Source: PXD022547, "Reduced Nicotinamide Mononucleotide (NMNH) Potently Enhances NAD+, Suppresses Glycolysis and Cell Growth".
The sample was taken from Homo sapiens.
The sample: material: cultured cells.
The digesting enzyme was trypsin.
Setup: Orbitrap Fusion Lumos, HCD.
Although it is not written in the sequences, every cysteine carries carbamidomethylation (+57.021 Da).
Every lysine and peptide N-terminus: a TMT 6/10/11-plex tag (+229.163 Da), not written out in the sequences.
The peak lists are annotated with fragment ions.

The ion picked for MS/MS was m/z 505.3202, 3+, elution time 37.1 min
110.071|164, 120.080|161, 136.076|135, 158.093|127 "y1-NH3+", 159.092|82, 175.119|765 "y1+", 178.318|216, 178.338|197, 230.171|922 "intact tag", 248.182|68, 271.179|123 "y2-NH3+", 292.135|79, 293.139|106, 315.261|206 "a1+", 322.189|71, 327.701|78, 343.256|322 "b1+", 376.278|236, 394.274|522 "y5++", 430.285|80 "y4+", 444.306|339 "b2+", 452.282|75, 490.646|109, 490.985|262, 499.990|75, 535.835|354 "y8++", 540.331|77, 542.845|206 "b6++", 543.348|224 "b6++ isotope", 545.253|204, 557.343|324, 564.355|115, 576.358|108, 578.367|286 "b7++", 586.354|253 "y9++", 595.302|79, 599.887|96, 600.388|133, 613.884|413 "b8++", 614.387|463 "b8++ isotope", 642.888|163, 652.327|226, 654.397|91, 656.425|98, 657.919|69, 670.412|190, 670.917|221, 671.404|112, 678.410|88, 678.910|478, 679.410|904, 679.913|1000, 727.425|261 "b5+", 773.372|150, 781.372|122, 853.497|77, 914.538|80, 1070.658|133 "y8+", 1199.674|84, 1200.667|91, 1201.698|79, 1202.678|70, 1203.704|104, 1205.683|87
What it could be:
* LTPADKAAIR | confident, 99%
Elemental formula: C62[13C]8H122N16[15N]2O18
Backbone bonds with an ion: 7 of 9
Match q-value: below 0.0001
Residues whose order the peaks leave open: P3-D5